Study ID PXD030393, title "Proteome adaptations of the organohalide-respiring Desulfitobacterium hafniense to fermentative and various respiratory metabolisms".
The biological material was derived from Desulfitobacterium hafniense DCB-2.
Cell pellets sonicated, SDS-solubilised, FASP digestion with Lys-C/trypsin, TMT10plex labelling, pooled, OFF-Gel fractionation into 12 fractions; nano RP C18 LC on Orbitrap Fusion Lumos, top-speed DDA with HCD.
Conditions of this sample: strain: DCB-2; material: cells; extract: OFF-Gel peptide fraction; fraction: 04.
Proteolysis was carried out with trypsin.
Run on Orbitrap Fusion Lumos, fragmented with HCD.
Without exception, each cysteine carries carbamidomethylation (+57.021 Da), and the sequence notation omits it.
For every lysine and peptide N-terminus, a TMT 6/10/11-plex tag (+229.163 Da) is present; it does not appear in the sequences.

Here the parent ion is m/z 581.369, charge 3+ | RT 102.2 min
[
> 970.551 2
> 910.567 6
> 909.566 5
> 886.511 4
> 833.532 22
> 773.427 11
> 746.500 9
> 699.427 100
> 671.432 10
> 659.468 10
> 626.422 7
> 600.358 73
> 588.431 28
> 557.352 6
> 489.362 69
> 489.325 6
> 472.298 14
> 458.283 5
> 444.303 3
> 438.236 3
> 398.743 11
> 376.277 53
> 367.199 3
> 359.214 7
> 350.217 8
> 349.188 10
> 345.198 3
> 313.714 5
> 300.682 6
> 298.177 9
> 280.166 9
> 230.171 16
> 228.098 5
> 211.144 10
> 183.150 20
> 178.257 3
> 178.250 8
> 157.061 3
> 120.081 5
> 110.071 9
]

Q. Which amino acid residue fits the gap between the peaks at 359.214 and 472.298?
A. The step is 113.084; leucine or isoleucine (L/I) has residue mass 113.084 and matches it.

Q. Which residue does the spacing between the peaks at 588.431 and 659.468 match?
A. gap=71.037; residue=alanine (A); residue mass=71.037

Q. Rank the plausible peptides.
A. EIQVPISSAVLK (confidence 0.99)

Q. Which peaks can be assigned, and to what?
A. 183.150 -> internal-PI-CO; 211.144 -> internal-PI; 230.171 -> cleaved tag; 280.166 -> internal-PIS-H2O; 298.177 -> internal-PIS; 359.214 -> b1; 376.277 -> y1; 444.303 -> a2; 472.298 -> b2; 489.362 -> y2; 588.431 -> y3; 600.358 -> b3; 659.468 -> y4; 671.432 -> a4; 699.427 -> b4; 746.500 -> y5; 833.532 -> y6; 909.566 -> b6; 910.567 -> b6 iso1
Likely co-fragmented peptide: DLVSELTQHLK (3+), giving 458.283 -> b2; 557.352 -> b3; 626.422 -> y3; 773.427 -> b5; 886.511 -> b6